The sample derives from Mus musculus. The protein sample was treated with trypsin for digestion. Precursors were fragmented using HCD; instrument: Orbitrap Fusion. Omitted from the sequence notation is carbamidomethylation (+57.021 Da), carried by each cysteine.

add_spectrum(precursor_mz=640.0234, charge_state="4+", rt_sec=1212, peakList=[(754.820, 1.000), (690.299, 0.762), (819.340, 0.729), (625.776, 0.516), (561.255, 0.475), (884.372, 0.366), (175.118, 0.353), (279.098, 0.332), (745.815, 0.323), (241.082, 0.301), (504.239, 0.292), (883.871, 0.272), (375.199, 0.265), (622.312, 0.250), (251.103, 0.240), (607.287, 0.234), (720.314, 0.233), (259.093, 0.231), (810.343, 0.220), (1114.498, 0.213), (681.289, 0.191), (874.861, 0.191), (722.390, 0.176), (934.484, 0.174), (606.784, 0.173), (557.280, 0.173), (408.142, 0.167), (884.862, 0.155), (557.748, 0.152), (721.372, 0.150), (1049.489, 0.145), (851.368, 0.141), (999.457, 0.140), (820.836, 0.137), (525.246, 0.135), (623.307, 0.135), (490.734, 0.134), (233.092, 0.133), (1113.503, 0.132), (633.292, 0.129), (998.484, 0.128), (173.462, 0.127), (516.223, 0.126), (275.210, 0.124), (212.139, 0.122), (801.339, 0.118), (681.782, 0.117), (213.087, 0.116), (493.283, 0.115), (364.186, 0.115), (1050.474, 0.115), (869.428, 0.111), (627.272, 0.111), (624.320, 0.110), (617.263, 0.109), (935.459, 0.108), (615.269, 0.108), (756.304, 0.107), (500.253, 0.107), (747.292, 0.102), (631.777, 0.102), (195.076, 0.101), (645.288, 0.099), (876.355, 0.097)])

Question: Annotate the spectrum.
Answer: 175.118: y1, 212.139: b2-CH4SO, 241.082: internal EE-H2O, 259.093: internal EE, 375.199: y3, 504.239: y4, 516.223: b8-H2O^2, 561.255: y9^2, 615.269: y5-H2O, 617.263: y10-NH3^2, 625.776: y10^2, 633.292: y5, 645.288: b5-NH3, 681.289: y11-H2O^2, 681.782: y11-NH3^2, 690.299: y11^2, 720.314: y6, 745.815: y12-H2O^2, 754.820: y12^2, 810.343: y13-H2O^2, 819.340: y13^2, 851.368: y7, 874.861: y14-H2O^2, 883.871: y14^2, 884.372: y14^2 isotope, 1114.498: b9-CH4SO

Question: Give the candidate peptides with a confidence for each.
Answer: M(ox)KKEEEEEEEENRMSEEAER
Probability correct: 99%

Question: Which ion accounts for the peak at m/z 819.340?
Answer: The peak at m/z 819.340 is the ion y13^2, which here means the last 13 residues (EEEENRMSEEAER), charge 2+.